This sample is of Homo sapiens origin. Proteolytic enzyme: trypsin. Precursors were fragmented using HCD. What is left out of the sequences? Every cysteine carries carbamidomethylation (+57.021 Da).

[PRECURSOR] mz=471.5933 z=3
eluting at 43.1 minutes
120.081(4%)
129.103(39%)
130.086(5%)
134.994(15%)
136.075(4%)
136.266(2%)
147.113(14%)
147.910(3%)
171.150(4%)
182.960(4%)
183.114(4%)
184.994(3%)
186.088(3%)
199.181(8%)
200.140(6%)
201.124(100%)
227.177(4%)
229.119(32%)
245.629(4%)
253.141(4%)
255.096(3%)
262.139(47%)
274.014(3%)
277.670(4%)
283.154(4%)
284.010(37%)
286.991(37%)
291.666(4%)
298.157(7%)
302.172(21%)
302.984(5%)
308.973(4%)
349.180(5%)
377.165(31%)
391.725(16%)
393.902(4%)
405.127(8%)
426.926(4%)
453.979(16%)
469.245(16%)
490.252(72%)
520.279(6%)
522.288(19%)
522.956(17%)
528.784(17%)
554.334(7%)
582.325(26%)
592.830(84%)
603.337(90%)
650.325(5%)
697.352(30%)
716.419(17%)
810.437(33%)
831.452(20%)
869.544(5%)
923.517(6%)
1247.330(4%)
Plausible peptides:
  DLKPQN(deam)LLIDDK: confident, 99%
PTMs: deamidation on N6
Molecular formula: C62H105N15O22
Theoretical neutral mass: 1411.7559 Da
Mass error: +1.6 ppm
Matched intensity: 74%
Bond coverage: 9 of 11
From protein: Cyclin-dependent kinase 1 (CDK1, P06493)
Residues: 128-139
Neutral mass: 1411.758 Da
Residues the ladder does not order: D1-L2, P4-Q5
Fragment ions:
ion	m/z
y1-H2O	129.103
y1-NH3	130.086
y1	147.113
int LL-CO	199.181
a2	201.124
int LL	227.177
b2	229.119
y4++	245.629
y2	262.139
b5-NH3++	283.154
b5++	291.666
y5++	302.172
b6++	349.180
y3	377.165
int KPQN(deam)	469.245
y4	490.252
y9++	528.784
a5	554.334
b5	582.325
y10++	592.830
y5	603.337
b6	697.352
y6	716.419
b7	810.437
y7	831.452
b8	923.517